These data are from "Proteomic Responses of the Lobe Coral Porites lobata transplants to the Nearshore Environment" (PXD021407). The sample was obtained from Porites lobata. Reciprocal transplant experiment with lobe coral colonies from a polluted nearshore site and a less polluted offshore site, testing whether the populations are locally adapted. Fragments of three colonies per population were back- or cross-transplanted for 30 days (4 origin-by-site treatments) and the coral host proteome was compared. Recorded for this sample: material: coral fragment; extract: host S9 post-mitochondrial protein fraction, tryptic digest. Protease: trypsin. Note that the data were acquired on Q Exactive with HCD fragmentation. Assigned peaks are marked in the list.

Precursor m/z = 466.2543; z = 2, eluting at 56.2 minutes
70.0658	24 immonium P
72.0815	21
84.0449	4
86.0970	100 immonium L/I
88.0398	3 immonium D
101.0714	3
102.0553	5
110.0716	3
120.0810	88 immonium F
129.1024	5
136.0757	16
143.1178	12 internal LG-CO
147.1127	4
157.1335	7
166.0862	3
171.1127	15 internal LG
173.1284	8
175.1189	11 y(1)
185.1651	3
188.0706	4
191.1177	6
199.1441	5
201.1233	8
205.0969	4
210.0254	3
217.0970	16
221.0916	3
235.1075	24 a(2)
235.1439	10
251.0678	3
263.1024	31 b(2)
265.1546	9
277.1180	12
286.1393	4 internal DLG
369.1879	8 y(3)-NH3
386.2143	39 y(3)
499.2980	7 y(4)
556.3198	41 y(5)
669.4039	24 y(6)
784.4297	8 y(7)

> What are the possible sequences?
FDLGLPNR
Conf.: 0.99
Other contenders: none